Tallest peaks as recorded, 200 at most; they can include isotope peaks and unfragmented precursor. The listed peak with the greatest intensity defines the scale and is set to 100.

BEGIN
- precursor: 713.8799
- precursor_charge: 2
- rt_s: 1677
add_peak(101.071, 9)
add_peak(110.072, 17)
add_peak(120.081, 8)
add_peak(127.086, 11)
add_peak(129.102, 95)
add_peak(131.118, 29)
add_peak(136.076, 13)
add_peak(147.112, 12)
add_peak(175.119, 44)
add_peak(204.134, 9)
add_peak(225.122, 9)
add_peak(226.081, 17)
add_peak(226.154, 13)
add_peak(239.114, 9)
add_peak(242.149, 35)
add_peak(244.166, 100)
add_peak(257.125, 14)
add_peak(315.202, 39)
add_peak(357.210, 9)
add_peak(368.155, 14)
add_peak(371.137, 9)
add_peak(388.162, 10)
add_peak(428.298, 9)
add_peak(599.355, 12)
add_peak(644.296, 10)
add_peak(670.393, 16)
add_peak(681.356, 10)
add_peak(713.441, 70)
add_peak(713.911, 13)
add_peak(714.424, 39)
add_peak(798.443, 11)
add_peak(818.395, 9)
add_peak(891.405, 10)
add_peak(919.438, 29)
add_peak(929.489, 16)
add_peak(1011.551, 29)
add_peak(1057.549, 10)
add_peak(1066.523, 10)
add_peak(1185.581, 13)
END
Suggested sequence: IQQQMQAQGVAPK, confident
Modified residues: none | Chemical formula: C60H103N19O19S | Calculated mass: 1425.7398 Da | Precursor mass error: +3.8 ppm | Explained intensity: 49% | Backbone bonds with an ion: 9 of 12 | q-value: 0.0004 | Species: Dreissena polymorpha
Annotated peaks:
147.112	y_1
244.166	y_2
315.202	y_3
599.355	y_6
670.393	y_7
798.443	y_8
929.489	y_9
1057.549	y_10
1185.581	y_11
242.149	b_2
129.102	y_1-H2O
226.154	y_2-H2O
225.122	b_2-NH3
257.125	internal AQG
388.162	internal QQM
101.071	imm(Q)

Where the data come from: The sample material stems from Dreissena polymorpha. Protein digestion was performed with trypsin. Spectrometer: Q Exactive HF.